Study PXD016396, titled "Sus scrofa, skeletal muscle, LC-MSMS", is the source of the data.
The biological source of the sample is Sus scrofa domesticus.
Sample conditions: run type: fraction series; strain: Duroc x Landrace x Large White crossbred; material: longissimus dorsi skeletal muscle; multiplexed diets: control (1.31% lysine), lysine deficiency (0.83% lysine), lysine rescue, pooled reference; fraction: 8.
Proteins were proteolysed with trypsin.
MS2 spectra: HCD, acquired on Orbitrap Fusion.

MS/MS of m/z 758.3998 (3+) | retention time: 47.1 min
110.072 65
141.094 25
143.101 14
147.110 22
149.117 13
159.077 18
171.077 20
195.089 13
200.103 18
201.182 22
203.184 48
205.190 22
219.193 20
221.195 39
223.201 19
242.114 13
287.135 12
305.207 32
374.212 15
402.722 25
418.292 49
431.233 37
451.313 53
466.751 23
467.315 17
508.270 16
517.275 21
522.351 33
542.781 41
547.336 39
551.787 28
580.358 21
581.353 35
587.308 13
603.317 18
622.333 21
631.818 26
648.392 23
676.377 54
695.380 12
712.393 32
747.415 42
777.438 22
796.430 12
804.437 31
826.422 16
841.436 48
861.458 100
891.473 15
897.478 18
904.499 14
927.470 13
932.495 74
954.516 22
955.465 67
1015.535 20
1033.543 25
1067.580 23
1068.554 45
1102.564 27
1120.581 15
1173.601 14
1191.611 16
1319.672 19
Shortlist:
* [iTRAQ8plex]-LEEAGGATSAQIEM[Oxidation]NK[iTRAQ8plex] (confidence 99%)
Calculated monoisotopic mass: 2272.1830 Da; Mass error: -2.4 ppm; Bond coverage: 14 of 15; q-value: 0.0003; Precursor neutral mass: 2272.178 Da; Order not shown by the fragments: M14-N15
Annotation: 451.313 y1, 712.393 y3, 841.436 y4, 954.516 y5, 418.292 b1, 547.336 b2, 676.377 b3, 747.415 b4, 804.437 b5, 861.458 b6, 932.495 b7, 1033.543 b8, 1120.581 b9, 1191.611 b10, 1319.672 b11, 648.392 y3-CH4SO, 777.438 y4-CH4SO, 1015.535 b8-H2O, 1102.564 b9-H2O, 1173.601 b10-H2O, 904.499 a7, 159.077 internal SA, 200.103 internal AQ, 287.135 internal SAQ